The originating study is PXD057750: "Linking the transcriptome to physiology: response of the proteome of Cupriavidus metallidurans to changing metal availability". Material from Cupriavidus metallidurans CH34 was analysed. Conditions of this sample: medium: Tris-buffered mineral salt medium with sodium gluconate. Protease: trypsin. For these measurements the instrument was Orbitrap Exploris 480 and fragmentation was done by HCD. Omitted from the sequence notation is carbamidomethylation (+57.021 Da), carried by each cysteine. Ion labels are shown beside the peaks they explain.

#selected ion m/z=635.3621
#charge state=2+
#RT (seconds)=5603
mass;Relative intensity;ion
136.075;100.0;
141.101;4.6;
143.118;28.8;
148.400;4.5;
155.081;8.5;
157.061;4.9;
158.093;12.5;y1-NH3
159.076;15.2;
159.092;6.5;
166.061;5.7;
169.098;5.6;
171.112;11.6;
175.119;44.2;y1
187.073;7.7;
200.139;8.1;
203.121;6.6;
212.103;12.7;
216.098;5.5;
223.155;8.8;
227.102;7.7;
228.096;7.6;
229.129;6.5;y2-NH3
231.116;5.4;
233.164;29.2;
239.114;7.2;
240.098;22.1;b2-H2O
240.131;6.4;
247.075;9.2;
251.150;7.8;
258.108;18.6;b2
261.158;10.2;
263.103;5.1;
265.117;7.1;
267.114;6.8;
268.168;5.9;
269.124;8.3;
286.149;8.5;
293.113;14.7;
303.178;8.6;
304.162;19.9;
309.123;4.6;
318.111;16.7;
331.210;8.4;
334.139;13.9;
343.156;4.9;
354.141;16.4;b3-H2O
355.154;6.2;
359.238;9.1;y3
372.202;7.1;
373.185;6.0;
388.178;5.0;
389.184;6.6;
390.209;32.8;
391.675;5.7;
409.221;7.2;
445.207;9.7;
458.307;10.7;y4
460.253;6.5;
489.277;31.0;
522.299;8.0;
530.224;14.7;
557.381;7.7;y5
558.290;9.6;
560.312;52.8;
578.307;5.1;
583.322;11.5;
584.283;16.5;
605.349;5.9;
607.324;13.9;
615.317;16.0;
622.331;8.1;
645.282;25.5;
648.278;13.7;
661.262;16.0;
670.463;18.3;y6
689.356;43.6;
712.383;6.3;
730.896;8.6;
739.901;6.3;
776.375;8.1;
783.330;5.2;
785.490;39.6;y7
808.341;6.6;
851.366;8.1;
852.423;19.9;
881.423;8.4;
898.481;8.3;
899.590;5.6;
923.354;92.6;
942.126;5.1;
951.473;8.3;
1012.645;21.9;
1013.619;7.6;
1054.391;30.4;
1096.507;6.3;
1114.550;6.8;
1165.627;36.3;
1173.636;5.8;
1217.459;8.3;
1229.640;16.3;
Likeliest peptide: EQNIDLVVLAR 90%
Molecular formula: C55H96N16O18 | Theoretical neutral mass: 1268.7089 Da | Precursor mass error: +0.6 ppm | Intensity explained: 15% | Source protein: Formyltetrahydrofolate deformylase (purU, Q1LL61)
Another precursor seems to contribute: EREDMFDMYEAVSGAR/3 at m/z 635.94, with 286.149: b2 | 303.178: y3 | 390.209: y4 | 489.277: y5 | 530.224: b4 | 560.312: y6 | 661.262: b5 | 689.356: y7 | 852.423: y8 | 923.354: b7 | 1054.391: b8 | 1217.459: b9